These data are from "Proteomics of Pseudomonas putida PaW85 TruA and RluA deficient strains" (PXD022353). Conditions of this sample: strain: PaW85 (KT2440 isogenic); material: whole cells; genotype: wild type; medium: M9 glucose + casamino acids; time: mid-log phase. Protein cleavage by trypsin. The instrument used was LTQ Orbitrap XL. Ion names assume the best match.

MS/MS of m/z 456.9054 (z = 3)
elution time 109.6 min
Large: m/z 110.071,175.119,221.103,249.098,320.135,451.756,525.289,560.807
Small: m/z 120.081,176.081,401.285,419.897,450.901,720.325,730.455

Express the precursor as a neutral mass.
By the relation M = (m/z − 1.00728) × 3, M is 1367.694 Da.

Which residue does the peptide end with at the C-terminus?
R, that is, arginine.

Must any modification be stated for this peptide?
Yes. On the peptide: cyclisation to pyroglutamate on the N-terminus.

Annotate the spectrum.
175.12,y1
401.29,y3
451.76,y7++
525.29,y8++
560.81,y9++
419.90,y10+++
249.10,b2
320.14,b3
221.10,a2
450.90,precursor-H2O+++
110.07,Imm-H
120.08,Imm-F

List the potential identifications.
- [Gln->pyro-Glu]-QHAFTREDLLR, very strong, 99%